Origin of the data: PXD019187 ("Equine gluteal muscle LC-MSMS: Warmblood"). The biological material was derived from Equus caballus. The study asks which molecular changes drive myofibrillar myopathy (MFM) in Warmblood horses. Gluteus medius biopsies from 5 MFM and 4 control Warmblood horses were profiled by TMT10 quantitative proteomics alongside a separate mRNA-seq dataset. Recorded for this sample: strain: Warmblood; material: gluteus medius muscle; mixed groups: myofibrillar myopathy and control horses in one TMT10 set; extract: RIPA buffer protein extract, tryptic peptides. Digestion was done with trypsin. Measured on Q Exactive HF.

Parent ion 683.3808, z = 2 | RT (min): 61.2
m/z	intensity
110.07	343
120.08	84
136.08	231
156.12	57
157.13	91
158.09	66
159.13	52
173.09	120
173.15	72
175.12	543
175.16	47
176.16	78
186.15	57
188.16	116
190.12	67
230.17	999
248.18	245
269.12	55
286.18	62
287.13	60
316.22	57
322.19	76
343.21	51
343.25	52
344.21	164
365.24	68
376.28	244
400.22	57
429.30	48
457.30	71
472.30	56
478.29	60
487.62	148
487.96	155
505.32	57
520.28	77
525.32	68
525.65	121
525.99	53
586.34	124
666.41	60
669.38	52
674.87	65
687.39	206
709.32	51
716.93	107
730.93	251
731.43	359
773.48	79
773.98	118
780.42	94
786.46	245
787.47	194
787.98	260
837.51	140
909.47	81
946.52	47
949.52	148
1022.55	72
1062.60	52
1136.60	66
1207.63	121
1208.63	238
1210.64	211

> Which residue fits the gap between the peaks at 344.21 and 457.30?
The residue matching the gap of 113.09 is leucine or isoleucine (L/I), residue mass 113.08.

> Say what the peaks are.
175.12 y1
780.42 y6
909.47 y7
1022.55 y8
344.21 b1
457.30 b2
586.34 b3
687.39 b4
786.46 b5
949.52 b6
1062.60 b7
158.09 y1-NH3
287.13 y2-NH3
400.22 y3-NH3
669.38 b4-H2O
316.22 a1
429.30 a2
674.87 prec-NH3^2
136.08 immonium Y
230.17 intact tag
787.47 b5+i

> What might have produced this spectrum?
#1 (tmt)-NLETVYLER - 99%

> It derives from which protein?
Protein phosphatase 1 regulatory subunit 7 (PPP1R7, F7AYA6), residues 322 to 330; it is shared, with other genes numbering 1.

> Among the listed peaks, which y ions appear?
y1, y6, y7 and y8.

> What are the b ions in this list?
b1, b2, b3, b4, b5, b6 and b7.

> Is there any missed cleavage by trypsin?
None were missed.